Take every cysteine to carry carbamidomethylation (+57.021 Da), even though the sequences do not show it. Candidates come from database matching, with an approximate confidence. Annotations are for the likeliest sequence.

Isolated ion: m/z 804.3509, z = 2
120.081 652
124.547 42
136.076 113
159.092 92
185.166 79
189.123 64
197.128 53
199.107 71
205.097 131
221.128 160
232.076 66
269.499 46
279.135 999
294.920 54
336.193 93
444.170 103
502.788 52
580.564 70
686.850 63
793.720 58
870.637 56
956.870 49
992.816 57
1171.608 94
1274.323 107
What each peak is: {"y2": 189.123, "y3": 336.193, "b2": 232.076, "int(CPW)": 444.170, "imm F": 120.081, "imm W": 159.092}
Peptide matches:
#1 ACPWCGAADSPVFGI, 0.60
#2 none of these, 0.40
Neutral mass: 1606.687 Da

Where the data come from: The sample under study is from Trypanosoma brucei. Conditions of this sample: material: cells; time: bloodstream form. The protein sample was treated with trypsin for digestion. Source instrument: Q Exactive. Fragment peaks have been charge-reduced to 1+ wherever their charge could be determined.